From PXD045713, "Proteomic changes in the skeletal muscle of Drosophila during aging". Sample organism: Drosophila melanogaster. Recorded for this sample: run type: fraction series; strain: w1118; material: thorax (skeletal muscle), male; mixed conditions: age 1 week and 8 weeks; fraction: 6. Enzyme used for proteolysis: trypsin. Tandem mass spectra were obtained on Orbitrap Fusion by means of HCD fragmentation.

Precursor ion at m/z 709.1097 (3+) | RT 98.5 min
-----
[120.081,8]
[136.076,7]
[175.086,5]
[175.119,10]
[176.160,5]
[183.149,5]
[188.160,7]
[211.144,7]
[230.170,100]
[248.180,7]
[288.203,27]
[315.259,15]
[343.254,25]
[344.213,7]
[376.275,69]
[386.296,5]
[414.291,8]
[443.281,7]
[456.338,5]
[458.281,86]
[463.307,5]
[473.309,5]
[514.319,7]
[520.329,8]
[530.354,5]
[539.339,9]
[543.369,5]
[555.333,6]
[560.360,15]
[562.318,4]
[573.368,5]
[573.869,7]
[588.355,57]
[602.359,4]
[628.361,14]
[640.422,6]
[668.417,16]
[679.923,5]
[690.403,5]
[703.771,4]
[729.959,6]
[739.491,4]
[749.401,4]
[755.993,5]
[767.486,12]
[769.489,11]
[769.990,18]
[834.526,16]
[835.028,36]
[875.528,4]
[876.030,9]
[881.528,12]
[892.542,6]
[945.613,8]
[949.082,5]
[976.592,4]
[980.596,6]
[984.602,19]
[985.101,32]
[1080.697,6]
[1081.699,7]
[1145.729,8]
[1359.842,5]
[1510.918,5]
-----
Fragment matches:
ion	m/z
y1	376.275
y3	588.355
y4	945.613
y4²⁺	473.309
y6	1145.729
y6²⁺	573.368
y8²⁺	679.923
y11²⁺	834.526
b1	343.254
b2	458.281
b3	555.333
b4	668.417
b5	767.486
b6	881.528
b7	980.596
b10²⁺	769.489
b12²⁺	875.528
a1	315.259
a4	640.422
a5	739.491
internal PL-CO	183.149
internal PL	211.144
intact tag	230.170
y6²⁺+i	573.869
b10²⁺+i	769.990
b12²⁺+i	876.030
ID: [TMT6plex]-LDPLVNVSLK[TMT6plex]PDK[TMT6plex]
Estimated confidence: confident
Other possibilities: -
Theoretical neutral mass: 2124.3127 Da | Error: -2.5 ppm | Intensity explained: 61% | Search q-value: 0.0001 | Stretches of unproven order: S8-L9, P11-D12